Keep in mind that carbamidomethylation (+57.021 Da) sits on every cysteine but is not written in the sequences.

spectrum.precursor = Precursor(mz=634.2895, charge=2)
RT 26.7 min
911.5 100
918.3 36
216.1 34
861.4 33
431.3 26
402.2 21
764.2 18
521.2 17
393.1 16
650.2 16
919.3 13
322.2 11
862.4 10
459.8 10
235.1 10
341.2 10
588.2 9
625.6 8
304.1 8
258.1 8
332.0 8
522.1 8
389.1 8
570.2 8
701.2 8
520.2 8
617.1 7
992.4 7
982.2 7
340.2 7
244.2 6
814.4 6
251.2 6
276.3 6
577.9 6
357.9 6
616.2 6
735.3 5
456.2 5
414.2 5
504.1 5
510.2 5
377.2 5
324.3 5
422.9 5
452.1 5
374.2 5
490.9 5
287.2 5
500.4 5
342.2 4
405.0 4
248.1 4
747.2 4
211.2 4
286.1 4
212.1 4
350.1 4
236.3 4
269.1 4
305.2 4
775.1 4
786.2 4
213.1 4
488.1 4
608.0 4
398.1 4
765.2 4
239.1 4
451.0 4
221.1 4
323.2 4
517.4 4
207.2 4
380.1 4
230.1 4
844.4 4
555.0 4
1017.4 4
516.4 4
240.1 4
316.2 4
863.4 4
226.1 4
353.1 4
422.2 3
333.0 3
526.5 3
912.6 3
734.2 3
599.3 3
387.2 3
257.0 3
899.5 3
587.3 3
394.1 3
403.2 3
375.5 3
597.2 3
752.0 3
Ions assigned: y2 +FR at 322.2, y3 +A at 393.1, y4 +Q at 521.2, y5 +E at 650.2, y6 +N at 764.2, y7 +P at 861.4, y7^2 at 431.3, y8 +G at 918.3, y8^2 at 459.8, b3 +EGY at 350.1, y2-H2O at 304.1, b3-H2O at 332.0, b4-H2O at 389.1, y3 M+1 at 394.1, y4 M+1 at 522.1, y6 M+1 at 765.2, y7 M+1 at 862.4, y8 M+1 at 919.3
Call: EGYGPNEQAFR
Match confidence: 99%
Modified residues: none; Molecular formula: C55H78N16O19; Monoisotopic mass: 1266.5629 Da; Precursor error: +1.2 ppm; Source protein: Single-stranded-DNA-specific exonuclease RecJ (recJ, O32044); Protein's organism: Bacillus subtilis

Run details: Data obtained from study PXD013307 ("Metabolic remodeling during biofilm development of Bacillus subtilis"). In terms of species, the sample is from Bacillus subtilis subsp. subtilis NCIB 3610 = ATCC 6051 = DSM 10. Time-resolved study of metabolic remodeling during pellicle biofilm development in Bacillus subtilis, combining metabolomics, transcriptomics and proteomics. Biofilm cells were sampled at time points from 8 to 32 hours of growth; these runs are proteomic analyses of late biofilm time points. Conditions of this sample: strain: NCIB 3610; material: pellicle biofilm cells; time: 28 h. Proteolysis: trypsin. Acquired with HCD fragmentation. MS2 resolution: low (0.5 m/z tolerance).